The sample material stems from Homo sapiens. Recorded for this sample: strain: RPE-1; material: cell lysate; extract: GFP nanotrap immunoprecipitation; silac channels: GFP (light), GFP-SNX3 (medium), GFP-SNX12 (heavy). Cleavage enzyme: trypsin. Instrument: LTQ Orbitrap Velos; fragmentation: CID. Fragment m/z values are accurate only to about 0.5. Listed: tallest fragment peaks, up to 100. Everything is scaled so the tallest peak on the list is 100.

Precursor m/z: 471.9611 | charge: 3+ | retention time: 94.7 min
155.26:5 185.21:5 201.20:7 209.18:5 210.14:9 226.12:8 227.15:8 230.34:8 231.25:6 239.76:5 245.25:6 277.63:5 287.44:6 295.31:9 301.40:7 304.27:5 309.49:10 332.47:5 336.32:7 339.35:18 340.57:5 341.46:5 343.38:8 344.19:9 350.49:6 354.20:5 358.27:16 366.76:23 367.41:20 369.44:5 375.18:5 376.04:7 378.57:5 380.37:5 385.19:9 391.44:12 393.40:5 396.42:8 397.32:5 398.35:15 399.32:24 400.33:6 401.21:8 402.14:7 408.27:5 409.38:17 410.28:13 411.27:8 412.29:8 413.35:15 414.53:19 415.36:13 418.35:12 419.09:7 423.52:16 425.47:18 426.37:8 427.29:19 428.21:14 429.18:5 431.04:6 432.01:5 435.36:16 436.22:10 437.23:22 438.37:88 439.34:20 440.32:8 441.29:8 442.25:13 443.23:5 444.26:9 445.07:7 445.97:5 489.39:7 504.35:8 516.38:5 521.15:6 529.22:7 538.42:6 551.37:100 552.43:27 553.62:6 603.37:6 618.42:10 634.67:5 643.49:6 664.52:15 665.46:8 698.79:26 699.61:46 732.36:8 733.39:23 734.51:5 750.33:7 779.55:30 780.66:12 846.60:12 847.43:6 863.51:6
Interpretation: QK[+8.0142]QLEDILVLAK[+8.0142]
Confidence in the match: 0.99
PTMs: a heavy SILAC label on K2 and a heavy SILAC label on K12
Molecular formula: C51[13C]12H112N12[15N]4O19
Theoretical neutral mass: 1412.8574 Da
Precursor mass error: +2.9 ppm
Matched intensity: 32%
Bond coverage: 8 of 11
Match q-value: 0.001
Source protein: Microtubule-actin cross-linking factor 1, isoforms 6/7 (MACF1, O94854)
Marked peaks:
  155.26 y1
  209.18 y2-NH3
  226.12 y2
  339.35 y3
  366.76 b6-H2O++
  438.37 y4
  439.34 y4 isotope
  551.37 y5
  552.43 y5 isotope
  643.49 y11++
  664.52 y6
  665.46 y6 isotope
  732.36 b6-H2O
  750.33 b6
  779.55 y7
  780.66 y7 isotope
  863.51 b7